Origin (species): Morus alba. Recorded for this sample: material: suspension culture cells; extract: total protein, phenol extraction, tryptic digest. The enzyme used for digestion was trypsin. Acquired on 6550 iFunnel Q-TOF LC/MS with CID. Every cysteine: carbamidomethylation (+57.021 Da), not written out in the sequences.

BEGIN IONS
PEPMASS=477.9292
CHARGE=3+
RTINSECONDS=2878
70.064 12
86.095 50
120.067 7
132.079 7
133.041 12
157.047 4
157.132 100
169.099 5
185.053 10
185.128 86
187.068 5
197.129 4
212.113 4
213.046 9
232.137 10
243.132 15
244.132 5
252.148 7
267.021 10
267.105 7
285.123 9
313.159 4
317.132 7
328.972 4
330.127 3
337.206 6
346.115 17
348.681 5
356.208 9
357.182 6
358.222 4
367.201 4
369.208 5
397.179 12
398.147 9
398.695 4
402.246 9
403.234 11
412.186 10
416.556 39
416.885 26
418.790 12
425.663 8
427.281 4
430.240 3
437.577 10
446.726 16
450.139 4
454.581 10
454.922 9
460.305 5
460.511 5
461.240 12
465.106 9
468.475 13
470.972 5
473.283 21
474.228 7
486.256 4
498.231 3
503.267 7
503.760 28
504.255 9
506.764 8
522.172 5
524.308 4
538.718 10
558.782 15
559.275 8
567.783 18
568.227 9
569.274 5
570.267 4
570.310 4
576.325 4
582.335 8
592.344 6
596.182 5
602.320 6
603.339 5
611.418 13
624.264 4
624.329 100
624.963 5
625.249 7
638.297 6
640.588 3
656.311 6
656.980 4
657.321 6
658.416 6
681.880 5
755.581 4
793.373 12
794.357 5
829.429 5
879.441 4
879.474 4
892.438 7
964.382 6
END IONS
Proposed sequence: AILELVHSAEHGR (confidence 99%)
Mods: none
Elemental formula: C62H102N20O19
Calculated monoisotopic mass: 1430.7630 Da
Error: +1.9 ppm
Intensity explained: 45%
From protein: 2-oxoadipate dioxygenase/decarboxylase (L484_021088, W9R1L8)
Fragment ions: {"imm(L/I)": 86.095, "a2": 157.132, "b2": 185.128, "y2": 232.137, "internal LE": 243.132, "y11+++": 416.556, "y8++": 446.726, "y9++": 503.267, "y10-H2O++": 558.782, "y10-NH3++": 559.275, "y10++": 567.783, "y5": 569.274, "y11++": 624.329, "y6-H2O": 638.297, "y6": 656.311, "y7": 793.373, "y8": 892.438}